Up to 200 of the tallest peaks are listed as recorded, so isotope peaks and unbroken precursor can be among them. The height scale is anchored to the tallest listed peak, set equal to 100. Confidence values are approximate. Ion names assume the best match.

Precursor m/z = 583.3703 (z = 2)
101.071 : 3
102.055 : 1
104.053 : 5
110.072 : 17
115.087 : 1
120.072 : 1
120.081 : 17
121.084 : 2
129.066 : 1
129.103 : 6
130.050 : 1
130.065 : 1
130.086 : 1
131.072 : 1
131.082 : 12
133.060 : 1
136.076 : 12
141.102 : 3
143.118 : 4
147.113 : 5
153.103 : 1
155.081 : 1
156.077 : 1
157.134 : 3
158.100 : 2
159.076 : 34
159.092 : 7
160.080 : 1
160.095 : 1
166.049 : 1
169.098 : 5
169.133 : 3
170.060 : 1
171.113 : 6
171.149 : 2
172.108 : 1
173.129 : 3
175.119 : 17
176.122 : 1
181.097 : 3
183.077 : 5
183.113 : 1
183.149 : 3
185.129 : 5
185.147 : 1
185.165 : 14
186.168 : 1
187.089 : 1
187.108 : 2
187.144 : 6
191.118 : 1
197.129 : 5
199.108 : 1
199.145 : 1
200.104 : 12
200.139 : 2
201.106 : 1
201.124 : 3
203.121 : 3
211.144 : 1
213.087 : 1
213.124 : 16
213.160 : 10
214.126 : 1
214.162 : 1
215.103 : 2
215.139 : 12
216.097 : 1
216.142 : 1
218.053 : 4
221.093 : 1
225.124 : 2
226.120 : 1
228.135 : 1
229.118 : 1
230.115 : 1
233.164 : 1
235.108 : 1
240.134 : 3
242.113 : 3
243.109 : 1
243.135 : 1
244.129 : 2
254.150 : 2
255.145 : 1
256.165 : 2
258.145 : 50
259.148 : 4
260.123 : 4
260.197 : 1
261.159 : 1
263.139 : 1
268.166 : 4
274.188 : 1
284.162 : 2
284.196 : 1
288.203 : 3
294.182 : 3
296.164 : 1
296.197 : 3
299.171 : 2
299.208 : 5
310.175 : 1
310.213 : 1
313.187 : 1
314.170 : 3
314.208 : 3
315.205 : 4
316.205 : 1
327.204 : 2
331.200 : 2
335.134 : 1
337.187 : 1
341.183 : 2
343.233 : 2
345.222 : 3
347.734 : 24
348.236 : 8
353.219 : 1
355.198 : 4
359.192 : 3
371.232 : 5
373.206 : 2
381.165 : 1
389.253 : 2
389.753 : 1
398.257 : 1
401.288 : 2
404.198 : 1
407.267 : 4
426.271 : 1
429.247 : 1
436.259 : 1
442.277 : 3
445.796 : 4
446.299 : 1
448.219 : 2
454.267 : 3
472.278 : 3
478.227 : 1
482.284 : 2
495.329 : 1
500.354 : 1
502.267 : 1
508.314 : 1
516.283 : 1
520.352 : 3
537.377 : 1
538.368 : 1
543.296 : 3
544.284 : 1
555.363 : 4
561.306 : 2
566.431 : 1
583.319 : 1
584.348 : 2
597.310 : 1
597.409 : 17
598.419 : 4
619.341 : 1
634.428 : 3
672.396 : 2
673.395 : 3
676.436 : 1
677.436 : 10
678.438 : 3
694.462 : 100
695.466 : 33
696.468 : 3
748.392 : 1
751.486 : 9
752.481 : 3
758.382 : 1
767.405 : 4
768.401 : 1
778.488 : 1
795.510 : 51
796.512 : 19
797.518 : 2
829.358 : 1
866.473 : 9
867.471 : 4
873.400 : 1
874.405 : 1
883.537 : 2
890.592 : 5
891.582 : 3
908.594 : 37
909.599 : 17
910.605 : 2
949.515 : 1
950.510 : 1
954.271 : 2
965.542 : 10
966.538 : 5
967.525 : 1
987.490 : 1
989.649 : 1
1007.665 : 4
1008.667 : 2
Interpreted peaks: 175.119 -> y1, 288.203 -> y2, 401.288 -> y3, 500.354 -> y4, 597.409 -> y5, 299.208 -> y5(2+), 694.462 -> y6, 347.734 -> y6(2+), 795.510 -> y7, 398.257 -> y7(2+), 908.594 -> y8, 1007.665 -> y9, 159.076 -> b2, 258.145 -> b3, 371.232 -> b4, 472.278 -> b5, 677.436 -> y6-NH3, 778.488 -> y7-NH3, 389.253 -> y7-H2O(2+), 890.592 -> y8-H2O, 445.796 -> y8-H2O(2+), 989.649 -> y9-H2O, 495.329 -> y9-H2O(2+), 240.134 -> b3-H2O, 353.219 -> b4-H2O, 454.267 -> b5-H2O, 131.082 -> a2, 343.233 -> a4, 143.118 -> internal AV-CO, 169.133 -> internal PV-CO, 171.113 -> internal AV, 181.097 -> internal TP-H2O, 185.165 -> internal VL-CO, 187.144 -> internal LT-CO, 197.129 -> internal PV, 199.108 -> internal TP, 213.160 -> internal VL, 215.139 -> internal LT, 284.196 -> internal AVL, 294.182 -> internal PPV, 296.164 -> internal TPP, 296.197 -> internal VLT-H2O, 310.213 -> internal PVI, 314.208 -> internal VLT, 407.267 -> internal PPVI, 520.352 -> internal PPVIL, 160.080 -> b2+i, 176.122 -> y1+i, 186.168 -> internal VL-CO+i, 214.162 -> internal VL+i, 216.142 -> internal LT+i, 259.148 -> b3+i, 348.236 -> y6(2+)+i, 389.753 -> y7-H2O(2+)+i, 446.299 -> y8-H2O(2+)+i, 678.438 -> y6-NH3+i, 695.466 -> y6+i, 696.468 -> y6+2i, 796.512 -> y7+i, 797.518 -> y7+2i, 909.599 -> y8+i, 910.605 -> y8+2i, 1008.667 -> y9+i
Best candidate: SAVLTPPVILR (confidence 0.99)
Modified residues: none; Calculated monoisotopic mass: 1164.7230 Da; Precursor mass error: +2.6 ppm; Bond coverage: 9 of 10

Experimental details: For digestion, trypsin was used. Analysis was carried out on Q Exactive.